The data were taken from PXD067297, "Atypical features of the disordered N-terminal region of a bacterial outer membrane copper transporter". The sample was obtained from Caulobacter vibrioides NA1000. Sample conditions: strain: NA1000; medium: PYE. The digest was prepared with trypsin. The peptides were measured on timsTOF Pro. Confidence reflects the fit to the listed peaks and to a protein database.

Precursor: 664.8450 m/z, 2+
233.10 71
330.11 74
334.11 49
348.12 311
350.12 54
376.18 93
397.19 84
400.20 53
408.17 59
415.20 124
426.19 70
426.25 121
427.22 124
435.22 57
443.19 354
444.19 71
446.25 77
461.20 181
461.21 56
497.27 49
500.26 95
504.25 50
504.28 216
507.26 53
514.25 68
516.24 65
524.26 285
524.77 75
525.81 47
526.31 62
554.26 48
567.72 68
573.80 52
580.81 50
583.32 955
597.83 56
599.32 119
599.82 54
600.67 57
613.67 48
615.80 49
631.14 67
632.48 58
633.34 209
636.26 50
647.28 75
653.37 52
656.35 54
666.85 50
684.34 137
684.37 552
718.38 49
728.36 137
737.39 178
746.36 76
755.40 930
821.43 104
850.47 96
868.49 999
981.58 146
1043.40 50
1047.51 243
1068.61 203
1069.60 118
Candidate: EMSIIATPPVDR [0.99]
Modified residues: none
Precursor error: -3.9 ppm
Share of listed intensity explained: 57%
Bond coverage: 6 of 11
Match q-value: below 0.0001
Protein match: Transcription-repair-coupling factor (mfd, A0A0H3C9F5)
Position in protein: 778-789
Neutral mass: 1327.675 Da
Residues whose order the peaks leave open: E1-M2, P8-R12
What each peak is:
868.49,y8
583.32,y5
755.40,y7
684.37,y6
443.19,b4-H2O
348.12,b3
1068.61,y10
737.39,y7-H2O
981.58,y9
728.36,b7-H2O
850.47,y8-H2O
746.36,b7
330.11,b3-H2O
233.10,a2
461.21,b4
656.35,precursor-NH3 2+
718.38,a7
525.81,y10-H2O 2+